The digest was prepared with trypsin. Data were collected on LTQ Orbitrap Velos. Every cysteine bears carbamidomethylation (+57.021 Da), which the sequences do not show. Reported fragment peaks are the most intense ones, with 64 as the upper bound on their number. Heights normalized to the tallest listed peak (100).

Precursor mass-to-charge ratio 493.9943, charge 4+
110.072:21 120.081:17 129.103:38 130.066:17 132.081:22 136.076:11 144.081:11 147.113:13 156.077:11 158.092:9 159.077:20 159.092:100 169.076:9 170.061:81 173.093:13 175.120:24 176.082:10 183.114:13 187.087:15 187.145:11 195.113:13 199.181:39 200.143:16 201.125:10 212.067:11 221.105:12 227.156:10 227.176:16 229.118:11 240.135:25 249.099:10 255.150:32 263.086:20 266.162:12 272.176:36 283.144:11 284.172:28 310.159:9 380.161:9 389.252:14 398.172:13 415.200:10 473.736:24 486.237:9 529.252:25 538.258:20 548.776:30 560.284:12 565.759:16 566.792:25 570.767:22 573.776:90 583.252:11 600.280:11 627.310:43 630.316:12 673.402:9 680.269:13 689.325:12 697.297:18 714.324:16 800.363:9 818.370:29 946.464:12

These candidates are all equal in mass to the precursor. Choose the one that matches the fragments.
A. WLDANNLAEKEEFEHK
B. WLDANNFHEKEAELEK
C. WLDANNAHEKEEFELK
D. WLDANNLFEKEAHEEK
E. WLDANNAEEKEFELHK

Option A, WLDANNLAEKEEFEHK. Tally of matched b and y ions: 14 for A, 6 for B, 6 for C, 7 for D and 7 for E.

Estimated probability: 0.99
Labelled peaks: y1 147.11 | y2 284.17 | y4 560.28 | y5 689.33 | y6 818.37 | y7 946.46 | y7^2 473.74 | y8^2 538.26 | y9^2 573.78 | y10^2 630.32 | b3 415.20 | b4 486.24 | b5 600.28 | b6 714.32 | y1-18 129.10 | y2-18 266.16 | y6-18 800.36 | y8-18^2 529.25 | b5-17 583.25 | b6-17 697.30 | a2 272.18 | int LD-28 201.13 | int LD 229.12 | immonium H 110.07 | immonium F 120.08 | immonium W 159.09